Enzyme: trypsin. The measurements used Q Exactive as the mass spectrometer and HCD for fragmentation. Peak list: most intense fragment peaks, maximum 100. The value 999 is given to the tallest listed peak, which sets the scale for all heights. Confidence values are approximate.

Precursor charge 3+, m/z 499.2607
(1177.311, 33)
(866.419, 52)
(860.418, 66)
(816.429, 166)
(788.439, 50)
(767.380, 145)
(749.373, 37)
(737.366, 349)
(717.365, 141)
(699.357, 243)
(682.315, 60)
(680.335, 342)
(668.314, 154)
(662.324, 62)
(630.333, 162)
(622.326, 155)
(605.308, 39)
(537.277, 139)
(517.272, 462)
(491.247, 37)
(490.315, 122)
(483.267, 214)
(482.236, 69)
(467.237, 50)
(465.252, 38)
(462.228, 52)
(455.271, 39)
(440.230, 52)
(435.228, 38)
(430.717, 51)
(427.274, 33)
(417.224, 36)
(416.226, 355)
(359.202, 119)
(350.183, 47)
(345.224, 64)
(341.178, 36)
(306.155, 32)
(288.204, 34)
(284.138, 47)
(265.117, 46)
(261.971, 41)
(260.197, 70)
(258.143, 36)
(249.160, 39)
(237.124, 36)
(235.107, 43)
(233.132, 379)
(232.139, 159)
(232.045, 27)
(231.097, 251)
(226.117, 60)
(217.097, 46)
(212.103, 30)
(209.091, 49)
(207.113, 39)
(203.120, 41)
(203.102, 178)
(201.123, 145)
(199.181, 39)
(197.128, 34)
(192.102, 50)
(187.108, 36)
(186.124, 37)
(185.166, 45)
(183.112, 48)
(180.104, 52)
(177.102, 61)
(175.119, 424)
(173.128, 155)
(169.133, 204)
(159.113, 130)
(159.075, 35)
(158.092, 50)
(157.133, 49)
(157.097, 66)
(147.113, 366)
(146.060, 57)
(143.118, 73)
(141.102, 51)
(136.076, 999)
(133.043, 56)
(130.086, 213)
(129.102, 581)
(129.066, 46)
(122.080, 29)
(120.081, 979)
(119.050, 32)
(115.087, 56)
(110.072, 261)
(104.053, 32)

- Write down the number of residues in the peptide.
  It contains 14 residues.

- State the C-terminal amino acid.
  The residue is arginine (R).

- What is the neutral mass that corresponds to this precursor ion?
  A neutral mass of 1494.760 Da follows from (m/z − 1.00728) × 3.

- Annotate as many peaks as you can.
  175.119 (y1+ +R), 359.202 (y3+ +PS), 180.104 (y3++), 416.226 (y4+ +G), 517.272 (y5+ +T), 680.335 (y6+ +Y), 483.267 (b5+), 630.333 (b6+ +F), 717.365 (b7+ +S), 816.429 (b8+ +V), 158.092 (y1-NH3+), 662.324 (y6-H2O+), 465.252 (b5-H2O+), 233.132 (b5-H2O++), 699.357 (b7-H2O+), 350.183 (b7-H2O++), 455.271 (a5+), 788.439 (a8+), 129.066 (internal AG), 159.075 (internal TG), 159.113 (internal SV-CO), 187.108 (internal SV), 207.113 (internal FS-CO), 217.097 (internal FS-H2O), 226.117 (internal AGP), 235.107 (internal FS), 237.124 (internal YT-CO), 265.117 (internal YT), 120.081 (F immonium), 136.076 (Y immonium)

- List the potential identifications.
    RAGPTFSVYTGPSR (confidence 99%)

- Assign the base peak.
  The signal at m/z 136.076 is annotated Y immonium: the immonium ion of tyrosine.